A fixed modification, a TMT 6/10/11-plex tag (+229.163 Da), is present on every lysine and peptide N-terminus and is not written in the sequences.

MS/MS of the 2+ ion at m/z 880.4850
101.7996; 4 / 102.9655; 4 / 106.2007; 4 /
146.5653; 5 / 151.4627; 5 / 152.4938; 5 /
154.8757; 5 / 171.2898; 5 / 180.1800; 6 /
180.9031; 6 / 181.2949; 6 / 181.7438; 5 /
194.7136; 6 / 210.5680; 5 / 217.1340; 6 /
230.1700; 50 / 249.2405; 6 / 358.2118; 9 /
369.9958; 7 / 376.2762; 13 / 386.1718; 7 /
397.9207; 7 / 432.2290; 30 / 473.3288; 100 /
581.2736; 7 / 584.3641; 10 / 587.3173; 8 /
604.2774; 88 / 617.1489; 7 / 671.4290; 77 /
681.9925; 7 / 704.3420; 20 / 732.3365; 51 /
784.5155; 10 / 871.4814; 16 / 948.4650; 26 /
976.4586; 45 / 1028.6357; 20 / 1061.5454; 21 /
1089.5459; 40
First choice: SDGDQPFLPTPK 99%
Chemical formula: C74[13C]8H128N16[15N]2O24 | Matched intensity: 81% | Bond coverage: 7 of 11 | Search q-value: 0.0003 | Residues whose order the peaks leave open: S1-D2, G3-D4, P6-F7, P9-T10
Labelled peaks: 376.28 y1; 473.33 y2; 671.43 y4; 784.52 y5; 1028.64 y7; 432.23 b2; 604.28 b4; 732.34 b5; 976.46 b7; 1089.55 b8; 704.34 a5; 948.47 a7; 1061.55 a8; 871.48 precursor-H2O++; 358.21 int PFL; 230.17 whole tag

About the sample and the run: The sample was prepared from Canis lupus familiaris. Conditions of this sample: strain: MDCK-II. Protein digestion was performed with trypsin. Mass spectrometer used: Orbitrap Fusion Lumos.